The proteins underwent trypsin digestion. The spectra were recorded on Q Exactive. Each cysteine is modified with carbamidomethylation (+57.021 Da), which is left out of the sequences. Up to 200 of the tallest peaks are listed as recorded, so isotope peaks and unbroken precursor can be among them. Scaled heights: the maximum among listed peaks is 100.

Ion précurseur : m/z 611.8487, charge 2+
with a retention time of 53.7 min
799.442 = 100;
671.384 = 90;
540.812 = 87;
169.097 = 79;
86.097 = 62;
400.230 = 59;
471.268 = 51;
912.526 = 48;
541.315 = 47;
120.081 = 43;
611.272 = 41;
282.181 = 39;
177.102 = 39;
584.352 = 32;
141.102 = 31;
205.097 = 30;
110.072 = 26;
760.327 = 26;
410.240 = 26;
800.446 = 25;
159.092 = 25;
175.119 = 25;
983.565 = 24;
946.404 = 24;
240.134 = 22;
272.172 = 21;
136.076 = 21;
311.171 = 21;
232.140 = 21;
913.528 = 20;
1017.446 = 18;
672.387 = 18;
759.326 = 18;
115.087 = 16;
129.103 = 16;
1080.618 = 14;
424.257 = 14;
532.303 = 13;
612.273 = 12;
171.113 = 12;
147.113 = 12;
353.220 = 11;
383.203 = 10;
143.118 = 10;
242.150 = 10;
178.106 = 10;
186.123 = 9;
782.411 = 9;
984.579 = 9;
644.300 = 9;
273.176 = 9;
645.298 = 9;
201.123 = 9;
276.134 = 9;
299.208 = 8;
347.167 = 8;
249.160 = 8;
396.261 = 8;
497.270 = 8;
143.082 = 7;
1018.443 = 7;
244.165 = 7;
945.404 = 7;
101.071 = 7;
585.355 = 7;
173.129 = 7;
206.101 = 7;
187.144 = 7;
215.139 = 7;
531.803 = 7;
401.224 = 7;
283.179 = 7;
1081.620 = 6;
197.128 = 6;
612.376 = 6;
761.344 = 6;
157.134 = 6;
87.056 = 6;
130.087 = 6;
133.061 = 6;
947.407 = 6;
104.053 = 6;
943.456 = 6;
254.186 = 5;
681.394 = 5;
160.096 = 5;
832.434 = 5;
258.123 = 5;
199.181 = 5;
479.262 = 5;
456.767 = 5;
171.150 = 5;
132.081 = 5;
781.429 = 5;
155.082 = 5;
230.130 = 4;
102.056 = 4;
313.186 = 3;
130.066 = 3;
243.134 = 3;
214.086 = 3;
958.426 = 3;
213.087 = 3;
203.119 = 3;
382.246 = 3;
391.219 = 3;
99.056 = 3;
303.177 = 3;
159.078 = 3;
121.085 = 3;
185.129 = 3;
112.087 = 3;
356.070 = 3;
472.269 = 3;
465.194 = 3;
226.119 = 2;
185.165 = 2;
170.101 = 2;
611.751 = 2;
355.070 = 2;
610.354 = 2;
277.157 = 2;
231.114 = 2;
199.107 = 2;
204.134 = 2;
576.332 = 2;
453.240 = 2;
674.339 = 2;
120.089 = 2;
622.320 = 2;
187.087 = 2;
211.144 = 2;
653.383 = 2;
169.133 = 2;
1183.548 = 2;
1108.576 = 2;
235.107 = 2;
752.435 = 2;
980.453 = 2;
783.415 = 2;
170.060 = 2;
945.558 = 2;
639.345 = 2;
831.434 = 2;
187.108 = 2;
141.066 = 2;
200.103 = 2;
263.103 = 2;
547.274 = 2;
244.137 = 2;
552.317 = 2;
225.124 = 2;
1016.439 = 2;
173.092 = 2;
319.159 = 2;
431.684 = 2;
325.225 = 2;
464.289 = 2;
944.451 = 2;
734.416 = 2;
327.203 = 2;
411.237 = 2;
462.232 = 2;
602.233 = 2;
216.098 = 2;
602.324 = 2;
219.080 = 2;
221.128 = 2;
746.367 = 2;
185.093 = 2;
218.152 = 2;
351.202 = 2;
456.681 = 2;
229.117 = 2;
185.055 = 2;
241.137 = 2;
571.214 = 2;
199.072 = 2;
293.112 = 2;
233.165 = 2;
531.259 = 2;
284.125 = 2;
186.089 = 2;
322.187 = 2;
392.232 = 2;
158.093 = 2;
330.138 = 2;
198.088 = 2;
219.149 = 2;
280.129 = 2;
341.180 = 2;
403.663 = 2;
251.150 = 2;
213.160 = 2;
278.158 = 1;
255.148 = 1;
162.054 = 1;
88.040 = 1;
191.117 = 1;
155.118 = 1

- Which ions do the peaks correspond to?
  175.119 [y1] | 303.177 [y3] | 400.230 [y4] | 471.268 [y5] | 584.352 [y6] | 671.384 [y7] | 799.442 [y8] | 912.526 [y9] | 456.767 [y9 2+] | 983.565 [y10] | 1080.618 [y11] | 540.812 [y11 2+] | 576.332 [y12 2+] | 143.082 [b2] | 240.134 [b3] | 311.171 [b4] | 424.257 [b5] | 552.317 [b6] | 639.345 [b7] | 752.435 [b8] | 158.093 [y1-NH3] | 383.203 [y4-NH3] | 781.429 [y8-H2O] | 782.411 [y8-NH3] | 391.219 [y8-H2O 2+] | 531.803 [y11-H2O 2+] | 532.303 [y11-NH3 2+] | 622.320 [b7-NH3] | 734.416 [b8-H2O] | 115.087 [a2] | 396.261 [a5] | 141.102 [internal AP-CO] | 155.082 [internal PG] | 157.134 [internal AL-CO] | 169.097 [internal AP] | 173.129 [internal SL-CO] | 185.129 [internal AL] | 198.088 [internal QS-H2O] | 201.123 [internal SL] | 216.098 [internal QS] | 226.119 [internal APG] | 242.150 [internal LQ] | 282.181 [internal PAL] | 313.186 [internal ALQ] | 353.220 [internal APAL] | 410.240 [internal PALQ] | 497.270 [internal PALQS] | 610.354 [internal PALQSL] | 86.097 [immonium L/I] | 101.071 [immonium Q] | 112.087 [immonium R-NH3] | 170.101 [internal AP 13C] | 241.137 [b3 13C] | 472.269 [y5 13C] | 541.315 [y11 2+ 13C] | 585.355 [y6 13C] | 672.387 [y7 13C] | 783.415 [y8-NH3 13C] | 800.446 [y8 13C] | 913.528 [y9 13C] | 1081.620 [y11 13C]

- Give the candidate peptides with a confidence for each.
  AAPALQSLAPGAR
Confidence: 0.99

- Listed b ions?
  b2, b3, b4, b5, b6, b7 and b8.

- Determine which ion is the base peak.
  Ion y8 is the peak at m/z 799.442: the last 8 residues (QSLAPGAR), charge 1+.

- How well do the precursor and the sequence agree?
  The computed m/z is 611.8488; the error is therefore -0.1 ppm.

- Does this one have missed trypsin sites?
  The peptide contains none.